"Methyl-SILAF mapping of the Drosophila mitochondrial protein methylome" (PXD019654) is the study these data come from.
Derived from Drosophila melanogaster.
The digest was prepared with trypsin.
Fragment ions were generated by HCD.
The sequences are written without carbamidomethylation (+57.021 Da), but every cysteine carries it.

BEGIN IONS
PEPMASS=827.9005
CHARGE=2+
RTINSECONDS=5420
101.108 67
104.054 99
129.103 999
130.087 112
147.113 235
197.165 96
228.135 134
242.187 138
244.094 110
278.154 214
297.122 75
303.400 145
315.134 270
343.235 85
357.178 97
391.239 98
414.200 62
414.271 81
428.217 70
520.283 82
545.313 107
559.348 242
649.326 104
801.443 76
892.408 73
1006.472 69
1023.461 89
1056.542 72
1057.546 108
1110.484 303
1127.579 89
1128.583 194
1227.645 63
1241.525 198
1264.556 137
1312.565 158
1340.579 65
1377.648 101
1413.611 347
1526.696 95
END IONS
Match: KLTAMSMQDEELMK [0.99]
Elemental formula: C68H119N17O24S3
Calculated monoisotopic mass: 1653.7776 Da
Mass error: +5.3 ppm
Explained intensity: 69%
Backbone bonds with an ion: 12 of 13
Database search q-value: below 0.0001
Organism: Drosophila melanogaster
Matched peaks:
* 147.113 = y1
* 278.154 = y2
* 391.239 = y3
* 520.283 = y4
* 649.326 = y5
* 892.408 = y7
* 1023.461 = y8
* 1110.484 = y9
* 1241.525 = y10
* 1312.565 = y11
* 1413.611 = y12
* 1526.696 = y13
* 242.187 = b2
* 343.235 = b3
* 414.271 = b4
* 545.313 = b5
* 1006.472 = b9
* 1264.556 = b11
* 1377.648 = b12
* 129.103 = y1-H2O
* 130.087 = y1-NH3
* 101.108 = a1
* 244.094 = internal QD
* 104.054 = M immonium
Likely co-fragmented peptide: INEAVAGNYYPITTK, charge 2, m/z 827.44; its peaks: b2 228.135, b3 357.178, b4 428.217, y5 559.348, y9 1056.542, y10 1127.579